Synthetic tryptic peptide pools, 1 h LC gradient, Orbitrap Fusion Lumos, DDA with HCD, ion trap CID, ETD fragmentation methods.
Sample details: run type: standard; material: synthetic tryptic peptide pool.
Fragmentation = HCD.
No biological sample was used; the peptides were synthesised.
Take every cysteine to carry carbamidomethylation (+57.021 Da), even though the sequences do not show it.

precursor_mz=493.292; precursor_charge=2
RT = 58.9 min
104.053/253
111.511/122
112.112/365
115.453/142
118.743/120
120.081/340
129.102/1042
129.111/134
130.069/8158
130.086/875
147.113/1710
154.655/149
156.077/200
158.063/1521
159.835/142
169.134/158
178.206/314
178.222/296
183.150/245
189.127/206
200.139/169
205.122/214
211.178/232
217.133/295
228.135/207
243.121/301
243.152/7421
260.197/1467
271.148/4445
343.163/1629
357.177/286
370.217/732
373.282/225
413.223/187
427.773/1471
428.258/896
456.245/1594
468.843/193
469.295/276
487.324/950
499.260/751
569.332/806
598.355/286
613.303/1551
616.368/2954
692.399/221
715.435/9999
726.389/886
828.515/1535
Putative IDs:
  (+26)-MLVENILK (probable)
Cleavages seen: 7 of 7; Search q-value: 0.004; Measured neutral mass: 984.569 Da
Marked peaks:
104.053  imm M
129.102  y1-18
130.069  a1
130.086  y1-17
147.113  y1
158.063  b1
200.139  internal NI-28
228.135  internal NI
243.152  a2
260.197  y2
271.148  b2
343.163  internal VEN
357.177  internal ENI
370.217  b3
373.282  y3
456.245  internal LVEN
487.324  y4
499.260  b4
598.355  y5-18
613.303  b5
616.368  y5
715.435  y6
726.389  b6
828.515  y7